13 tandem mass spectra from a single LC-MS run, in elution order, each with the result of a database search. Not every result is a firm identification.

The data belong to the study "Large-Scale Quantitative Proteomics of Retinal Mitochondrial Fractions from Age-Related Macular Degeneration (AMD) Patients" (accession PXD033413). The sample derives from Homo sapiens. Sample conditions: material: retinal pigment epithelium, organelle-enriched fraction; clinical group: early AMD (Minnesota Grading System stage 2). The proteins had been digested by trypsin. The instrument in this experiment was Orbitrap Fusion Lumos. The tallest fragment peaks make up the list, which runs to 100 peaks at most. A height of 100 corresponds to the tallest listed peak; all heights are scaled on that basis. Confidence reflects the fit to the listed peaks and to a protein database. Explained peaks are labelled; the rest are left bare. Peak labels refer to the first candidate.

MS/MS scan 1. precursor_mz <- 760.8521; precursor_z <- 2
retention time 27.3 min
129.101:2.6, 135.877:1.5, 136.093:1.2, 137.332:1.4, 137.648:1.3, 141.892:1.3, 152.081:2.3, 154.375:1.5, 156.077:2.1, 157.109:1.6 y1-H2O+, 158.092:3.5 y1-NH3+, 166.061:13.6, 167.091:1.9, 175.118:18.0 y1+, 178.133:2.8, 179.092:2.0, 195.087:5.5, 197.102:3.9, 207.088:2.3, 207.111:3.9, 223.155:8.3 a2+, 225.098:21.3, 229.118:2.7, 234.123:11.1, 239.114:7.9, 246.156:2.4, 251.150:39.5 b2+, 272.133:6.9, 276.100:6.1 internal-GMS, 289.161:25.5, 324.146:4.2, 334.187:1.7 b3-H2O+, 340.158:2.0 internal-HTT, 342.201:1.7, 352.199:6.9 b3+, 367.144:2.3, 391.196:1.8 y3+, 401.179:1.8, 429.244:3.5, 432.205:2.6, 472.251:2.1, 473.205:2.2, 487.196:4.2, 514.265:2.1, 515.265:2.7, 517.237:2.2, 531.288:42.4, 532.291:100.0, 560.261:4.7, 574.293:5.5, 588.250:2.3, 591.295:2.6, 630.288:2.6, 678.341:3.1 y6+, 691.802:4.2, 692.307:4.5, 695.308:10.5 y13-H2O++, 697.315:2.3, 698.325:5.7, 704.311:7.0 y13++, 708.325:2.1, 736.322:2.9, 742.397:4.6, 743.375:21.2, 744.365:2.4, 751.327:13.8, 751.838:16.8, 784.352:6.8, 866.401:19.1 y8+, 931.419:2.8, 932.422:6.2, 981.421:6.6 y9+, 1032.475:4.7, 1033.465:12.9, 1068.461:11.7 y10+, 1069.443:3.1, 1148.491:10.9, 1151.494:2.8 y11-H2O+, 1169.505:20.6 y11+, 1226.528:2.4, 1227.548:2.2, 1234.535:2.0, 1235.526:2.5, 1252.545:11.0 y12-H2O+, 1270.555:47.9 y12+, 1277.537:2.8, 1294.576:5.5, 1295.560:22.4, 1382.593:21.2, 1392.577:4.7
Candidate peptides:
* IHTTSDGMSSISER [high, 99%]
Chemical formula: C60H101N19O25S
Theoretical neutral mass: 1519.6937 Da
Bond coverage: 9 of 13

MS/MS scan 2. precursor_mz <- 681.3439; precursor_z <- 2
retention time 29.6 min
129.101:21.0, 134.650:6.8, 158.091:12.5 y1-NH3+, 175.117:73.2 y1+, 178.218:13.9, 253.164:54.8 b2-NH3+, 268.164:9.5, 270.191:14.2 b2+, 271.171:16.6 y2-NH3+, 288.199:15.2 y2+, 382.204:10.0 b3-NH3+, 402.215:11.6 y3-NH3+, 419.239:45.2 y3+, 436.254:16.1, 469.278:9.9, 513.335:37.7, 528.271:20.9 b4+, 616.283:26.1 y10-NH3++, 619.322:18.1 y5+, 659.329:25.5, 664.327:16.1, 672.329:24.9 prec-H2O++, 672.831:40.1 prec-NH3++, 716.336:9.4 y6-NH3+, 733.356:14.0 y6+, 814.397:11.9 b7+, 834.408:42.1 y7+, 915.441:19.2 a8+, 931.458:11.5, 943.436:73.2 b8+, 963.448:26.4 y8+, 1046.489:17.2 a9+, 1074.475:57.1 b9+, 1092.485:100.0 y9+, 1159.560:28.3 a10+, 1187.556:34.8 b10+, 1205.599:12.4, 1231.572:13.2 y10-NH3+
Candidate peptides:
* LREETNAEMLR [high, 99%]
Chemical formula: C55H96N18O20S
Theoretical neutral mass: 1360.6769 Da
Bond coverage: 9 of 10

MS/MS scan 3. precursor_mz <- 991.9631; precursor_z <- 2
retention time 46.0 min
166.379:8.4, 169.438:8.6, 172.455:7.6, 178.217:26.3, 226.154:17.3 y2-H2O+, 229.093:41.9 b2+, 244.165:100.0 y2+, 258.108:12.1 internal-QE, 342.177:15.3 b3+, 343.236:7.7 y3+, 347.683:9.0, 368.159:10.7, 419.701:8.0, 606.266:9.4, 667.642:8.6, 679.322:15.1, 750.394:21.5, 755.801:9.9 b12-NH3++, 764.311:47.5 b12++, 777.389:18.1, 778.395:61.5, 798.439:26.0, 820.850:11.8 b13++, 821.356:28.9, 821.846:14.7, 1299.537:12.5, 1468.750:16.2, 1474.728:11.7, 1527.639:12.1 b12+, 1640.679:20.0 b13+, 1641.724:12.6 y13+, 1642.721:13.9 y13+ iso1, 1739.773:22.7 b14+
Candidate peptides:
* NNIC(+57.02)FMSHHQEELVPK [fairly high, 90%]
Chemical formula: C85H131N25O26S2
Theoretical neutral mass: 1981.9139 Da
Bond coverage: 5 of 15

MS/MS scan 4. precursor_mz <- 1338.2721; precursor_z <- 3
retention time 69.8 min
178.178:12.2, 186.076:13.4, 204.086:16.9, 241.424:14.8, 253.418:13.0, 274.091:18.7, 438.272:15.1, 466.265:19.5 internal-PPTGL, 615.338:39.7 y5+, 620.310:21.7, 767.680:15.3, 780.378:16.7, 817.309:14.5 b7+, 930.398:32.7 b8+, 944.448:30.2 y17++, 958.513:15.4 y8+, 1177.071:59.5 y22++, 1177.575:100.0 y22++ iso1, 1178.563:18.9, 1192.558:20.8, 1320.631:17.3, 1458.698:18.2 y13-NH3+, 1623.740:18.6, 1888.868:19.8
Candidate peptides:
* DPSC(+57.02)QTQISDSPADASPPTGLPDAEDSEVSSQKPIEEK [low, 60%]

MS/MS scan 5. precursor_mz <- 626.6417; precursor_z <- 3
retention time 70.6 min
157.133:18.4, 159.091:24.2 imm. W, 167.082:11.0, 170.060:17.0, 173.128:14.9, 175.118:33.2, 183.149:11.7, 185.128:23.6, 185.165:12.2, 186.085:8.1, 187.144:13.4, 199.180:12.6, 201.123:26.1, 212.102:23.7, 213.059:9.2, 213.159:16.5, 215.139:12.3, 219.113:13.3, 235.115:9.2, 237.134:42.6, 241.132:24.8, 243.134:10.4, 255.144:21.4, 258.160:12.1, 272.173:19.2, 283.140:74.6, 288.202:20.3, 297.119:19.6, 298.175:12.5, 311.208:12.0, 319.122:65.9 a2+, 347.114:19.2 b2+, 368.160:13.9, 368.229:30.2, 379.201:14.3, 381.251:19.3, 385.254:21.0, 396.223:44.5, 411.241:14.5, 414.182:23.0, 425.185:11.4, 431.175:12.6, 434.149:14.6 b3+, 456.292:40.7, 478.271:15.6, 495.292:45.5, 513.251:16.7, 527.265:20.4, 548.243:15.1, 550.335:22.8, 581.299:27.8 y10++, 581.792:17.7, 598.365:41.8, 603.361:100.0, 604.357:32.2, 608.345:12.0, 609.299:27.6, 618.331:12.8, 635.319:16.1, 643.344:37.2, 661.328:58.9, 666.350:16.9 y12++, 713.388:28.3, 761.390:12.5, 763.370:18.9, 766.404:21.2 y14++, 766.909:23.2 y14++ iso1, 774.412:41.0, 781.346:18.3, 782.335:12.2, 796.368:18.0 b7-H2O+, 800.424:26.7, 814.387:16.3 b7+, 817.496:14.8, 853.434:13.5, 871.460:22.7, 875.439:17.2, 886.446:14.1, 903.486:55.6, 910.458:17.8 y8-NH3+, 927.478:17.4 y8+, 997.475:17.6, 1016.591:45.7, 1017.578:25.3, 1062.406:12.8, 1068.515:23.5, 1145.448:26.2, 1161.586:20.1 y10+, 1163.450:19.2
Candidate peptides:
* C(+57.02)WSLVAPHLVEAAC(+57.02)HK [fairly high, 90%]
Chemical formula: C83H128N24O22S2
Theoretical neutral mass: 1876.9076 Da
Bond coverage: 6 of 15

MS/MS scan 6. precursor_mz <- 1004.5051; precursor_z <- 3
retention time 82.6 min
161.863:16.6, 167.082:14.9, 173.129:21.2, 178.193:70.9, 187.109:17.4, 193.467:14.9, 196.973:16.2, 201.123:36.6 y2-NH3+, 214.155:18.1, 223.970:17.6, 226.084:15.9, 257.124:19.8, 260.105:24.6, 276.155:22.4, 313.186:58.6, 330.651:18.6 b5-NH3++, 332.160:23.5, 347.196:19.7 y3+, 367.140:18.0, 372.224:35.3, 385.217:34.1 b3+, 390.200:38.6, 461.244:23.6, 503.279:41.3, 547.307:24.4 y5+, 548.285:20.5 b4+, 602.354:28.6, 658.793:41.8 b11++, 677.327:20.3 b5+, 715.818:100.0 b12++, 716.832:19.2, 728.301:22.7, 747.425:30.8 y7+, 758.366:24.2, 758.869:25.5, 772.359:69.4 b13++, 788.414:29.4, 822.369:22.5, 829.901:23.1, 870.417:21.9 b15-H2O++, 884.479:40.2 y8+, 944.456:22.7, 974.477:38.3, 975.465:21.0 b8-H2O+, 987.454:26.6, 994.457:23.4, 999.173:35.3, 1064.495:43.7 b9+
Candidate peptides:
* RLDYESQTAHDNLLTEQIHSLSIEAK [fairly high, 90%]
Chemical formula: C129H207N37O46
Theoretical neutral mass: 3010.4996 Da
Bond coverage: 11 of 25

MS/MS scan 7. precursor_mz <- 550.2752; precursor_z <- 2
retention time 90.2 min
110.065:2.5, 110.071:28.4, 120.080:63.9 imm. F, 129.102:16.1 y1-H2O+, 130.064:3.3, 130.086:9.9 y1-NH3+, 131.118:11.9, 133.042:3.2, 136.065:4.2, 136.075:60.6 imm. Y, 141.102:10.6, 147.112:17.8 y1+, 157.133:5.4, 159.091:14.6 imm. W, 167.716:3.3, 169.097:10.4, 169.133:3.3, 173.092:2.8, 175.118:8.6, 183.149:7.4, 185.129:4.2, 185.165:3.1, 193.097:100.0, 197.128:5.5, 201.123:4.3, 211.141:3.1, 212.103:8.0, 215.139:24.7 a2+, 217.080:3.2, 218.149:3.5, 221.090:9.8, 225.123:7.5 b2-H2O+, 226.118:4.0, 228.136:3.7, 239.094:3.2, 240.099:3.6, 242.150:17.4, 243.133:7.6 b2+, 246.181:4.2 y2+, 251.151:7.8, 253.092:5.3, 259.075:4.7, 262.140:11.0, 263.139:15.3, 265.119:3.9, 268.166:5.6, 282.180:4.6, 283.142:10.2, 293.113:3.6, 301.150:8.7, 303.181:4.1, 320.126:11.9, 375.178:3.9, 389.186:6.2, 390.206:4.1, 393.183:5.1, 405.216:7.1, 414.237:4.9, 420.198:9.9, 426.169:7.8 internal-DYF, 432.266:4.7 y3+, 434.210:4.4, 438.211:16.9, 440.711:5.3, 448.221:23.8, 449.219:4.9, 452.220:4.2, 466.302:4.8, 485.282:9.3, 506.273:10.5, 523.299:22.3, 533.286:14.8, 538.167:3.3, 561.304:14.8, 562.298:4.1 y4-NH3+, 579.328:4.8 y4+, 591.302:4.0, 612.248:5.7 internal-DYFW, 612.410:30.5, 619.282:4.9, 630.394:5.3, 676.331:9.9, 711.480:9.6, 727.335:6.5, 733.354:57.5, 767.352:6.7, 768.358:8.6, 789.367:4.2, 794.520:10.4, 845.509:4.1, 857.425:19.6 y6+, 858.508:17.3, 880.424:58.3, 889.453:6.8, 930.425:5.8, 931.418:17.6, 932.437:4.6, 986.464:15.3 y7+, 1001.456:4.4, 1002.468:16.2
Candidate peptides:
* LEDYFWVK [high, 99%]
Chemical formula: C55H74N10O14
Theoretical neutral mass: 1098.5386 Da
Bond coverage: 6 of 7

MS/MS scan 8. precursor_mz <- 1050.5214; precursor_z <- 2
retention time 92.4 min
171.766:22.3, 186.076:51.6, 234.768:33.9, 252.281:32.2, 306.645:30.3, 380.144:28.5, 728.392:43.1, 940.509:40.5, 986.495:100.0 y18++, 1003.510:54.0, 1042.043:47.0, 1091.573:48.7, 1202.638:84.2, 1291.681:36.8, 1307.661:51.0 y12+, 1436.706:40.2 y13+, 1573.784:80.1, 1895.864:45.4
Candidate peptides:
* GAALDVHESEPFSFAQGPLK [fairly high, 90%]
Chemical formula: C95H142N24O30
Theoretical neutral mass: 2099.0324 Da
Bond coverage: 3 of 19

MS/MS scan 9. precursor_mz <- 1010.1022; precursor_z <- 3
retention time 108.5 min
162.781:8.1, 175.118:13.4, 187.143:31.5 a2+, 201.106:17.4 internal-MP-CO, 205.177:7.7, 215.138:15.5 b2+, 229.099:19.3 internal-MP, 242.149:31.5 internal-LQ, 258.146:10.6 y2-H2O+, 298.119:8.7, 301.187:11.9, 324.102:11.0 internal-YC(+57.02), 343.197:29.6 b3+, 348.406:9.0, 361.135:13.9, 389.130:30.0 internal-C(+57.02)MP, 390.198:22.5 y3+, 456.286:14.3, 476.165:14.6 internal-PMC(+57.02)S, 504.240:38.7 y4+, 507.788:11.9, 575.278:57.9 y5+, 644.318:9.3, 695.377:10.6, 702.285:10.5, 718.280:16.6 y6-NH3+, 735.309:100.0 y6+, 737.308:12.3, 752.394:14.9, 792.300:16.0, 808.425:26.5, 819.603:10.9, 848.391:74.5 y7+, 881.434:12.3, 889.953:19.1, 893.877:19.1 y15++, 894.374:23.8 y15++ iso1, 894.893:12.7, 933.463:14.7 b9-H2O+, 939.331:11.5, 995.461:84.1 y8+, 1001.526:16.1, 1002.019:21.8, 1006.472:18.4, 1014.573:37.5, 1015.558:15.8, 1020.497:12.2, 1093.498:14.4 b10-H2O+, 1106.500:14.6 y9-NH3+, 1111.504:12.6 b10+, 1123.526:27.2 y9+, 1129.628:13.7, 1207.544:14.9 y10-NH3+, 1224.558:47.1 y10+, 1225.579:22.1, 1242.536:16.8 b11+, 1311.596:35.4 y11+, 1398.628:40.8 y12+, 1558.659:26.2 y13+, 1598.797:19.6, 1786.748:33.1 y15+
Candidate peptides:
* TLQLSGSTYC(+57.02)MPMC(+57.02)SSTQFLC(+57.02)ANNEK [high, 99%]
Chemical formula: C124H198N34O44S5
Theoretical neutral mass: 3027.2905 Da
Bond coverage: 15 of 25

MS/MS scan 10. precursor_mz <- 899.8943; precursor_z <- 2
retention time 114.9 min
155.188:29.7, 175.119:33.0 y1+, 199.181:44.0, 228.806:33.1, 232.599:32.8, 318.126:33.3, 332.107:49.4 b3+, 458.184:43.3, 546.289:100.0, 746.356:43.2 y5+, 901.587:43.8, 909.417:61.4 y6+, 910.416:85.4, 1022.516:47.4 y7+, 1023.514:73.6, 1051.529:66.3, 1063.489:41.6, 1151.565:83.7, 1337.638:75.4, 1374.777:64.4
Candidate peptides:
* DDTMWQLYEWQQR [fairly high, 90%]
Chemical formula: C80H111N21O25S
Theoretical neutral mass: 1797.7781 Da
Bond coverage: 5 of 12

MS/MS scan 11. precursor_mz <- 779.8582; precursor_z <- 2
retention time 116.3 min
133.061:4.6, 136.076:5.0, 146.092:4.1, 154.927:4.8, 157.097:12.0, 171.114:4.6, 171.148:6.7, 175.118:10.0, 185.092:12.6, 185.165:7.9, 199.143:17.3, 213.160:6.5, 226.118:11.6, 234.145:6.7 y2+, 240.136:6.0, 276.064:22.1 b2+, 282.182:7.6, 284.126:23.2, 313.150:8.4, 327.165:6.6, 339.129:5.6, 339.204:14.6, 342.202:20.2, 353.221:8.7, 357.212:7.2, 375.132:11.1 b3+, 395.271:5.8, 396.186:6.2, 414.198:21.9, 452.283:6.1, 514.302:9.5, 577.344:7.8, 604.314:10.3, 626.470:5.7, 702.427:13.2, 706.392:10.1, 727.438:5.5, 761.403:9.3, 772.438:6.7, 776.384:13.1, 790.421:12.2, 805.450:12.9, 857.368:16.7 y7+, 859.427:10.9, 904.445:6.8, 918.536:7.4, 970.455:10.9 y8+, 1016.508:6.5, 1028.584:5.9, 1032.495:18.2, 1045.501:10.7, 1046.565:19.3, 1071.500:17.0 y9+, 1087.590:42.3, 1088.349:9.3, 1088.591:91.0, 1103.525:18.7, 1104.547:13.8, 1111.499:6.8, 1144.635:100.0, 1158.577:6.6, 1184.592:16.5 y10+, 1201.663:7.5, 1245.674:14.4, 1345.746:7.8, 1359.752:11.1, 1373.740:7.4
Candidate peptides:
* DC(+57.02)VLTISEEMFSK [fairly high, 90%]
Chemical formula: C66H107N15O24S2
Theoretical neutral mass: 1557.7055 Da
Bond coverage: 6 of 12
Apparently also in the isolation window: SPQTPELVEALAFR, 2+, precursor 779.42. Ions: y1+ at 175.118, b2+ at 185.092, b3+ at 313.150, b4+ at 414.198, y5+ at 577.344, y6+ at 706.392, y7+ at 805.450, y8+ at 918.536, y10+ at 1144.635, y11+ at 1245.674, y12+ at 1373.740

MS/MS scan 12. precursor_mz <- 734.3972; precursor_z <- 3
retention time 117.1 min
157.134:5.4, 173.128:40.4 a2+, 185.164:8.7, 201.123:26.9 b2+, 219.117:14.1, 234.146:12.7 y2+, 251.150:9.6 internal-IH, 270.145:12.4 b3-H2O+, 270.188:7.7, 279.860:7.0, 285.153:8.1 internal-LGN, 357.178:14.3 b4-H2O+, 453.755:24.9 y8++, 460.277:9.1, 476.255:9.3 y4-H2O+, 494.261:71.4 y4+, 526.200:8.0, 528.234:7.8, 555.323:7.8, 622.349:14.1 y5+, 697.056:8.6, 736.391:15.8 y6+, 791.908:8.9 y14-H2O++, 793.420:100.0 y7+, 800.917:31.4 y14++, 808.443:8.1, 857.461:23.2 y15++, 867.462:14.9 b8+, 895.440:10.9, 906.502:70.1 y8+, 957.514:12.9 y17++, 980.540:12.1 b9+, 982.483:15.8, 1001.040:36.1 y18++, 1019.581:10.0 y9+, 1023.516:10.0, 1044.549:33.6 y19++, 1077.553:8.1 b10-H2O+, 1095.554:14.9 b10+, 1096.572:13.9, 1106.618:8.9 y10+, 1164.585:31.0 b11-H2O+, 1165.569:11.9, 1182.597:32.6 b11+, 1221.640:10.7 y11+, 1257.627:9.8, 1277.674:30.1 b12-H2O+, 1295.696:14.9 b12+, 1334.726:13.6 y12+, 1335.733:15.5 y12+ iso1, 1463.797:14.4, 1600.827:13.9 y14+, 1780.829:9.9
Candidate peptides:
* LSSSIIHEIDSILGNKPYSK [high, 99%]
Chemical formula: C98H161N25O32
Theoretical neutral mass: 2200.1739 Da
Bond coverage: 15 of 19

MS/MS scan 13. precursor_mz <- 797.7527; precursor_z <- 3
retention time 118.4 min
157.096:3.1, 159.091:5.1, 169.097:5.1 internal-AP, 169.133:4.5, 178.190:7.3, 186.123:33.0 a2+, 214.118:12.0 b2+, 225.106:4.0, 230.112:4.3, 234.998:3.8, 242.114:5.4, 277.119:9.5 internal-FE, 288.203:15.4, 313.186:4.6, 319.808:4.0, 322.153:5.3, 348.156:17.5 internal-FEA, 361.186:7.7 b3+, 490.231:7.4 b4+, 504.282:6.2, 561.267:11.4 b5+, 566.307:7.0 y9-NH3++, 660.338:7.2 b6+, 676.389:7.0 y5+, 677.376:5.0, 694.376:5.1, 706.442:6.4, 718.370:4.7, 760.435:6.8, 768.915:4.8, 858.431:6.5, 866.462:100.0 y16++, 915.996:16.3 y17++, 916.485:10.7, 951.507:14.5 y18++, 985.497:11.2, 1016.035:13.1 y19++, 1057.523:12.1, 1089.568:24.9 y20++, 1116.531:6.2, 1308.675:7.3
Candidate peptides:
* NVFEAVPVTTGGAPIFDRPFTR [fairly high, 90%]
Chemical formula: C110H167N29O31
Theoretical neutral mass: 2390.2383 Da
Bond coverage: 6 of 21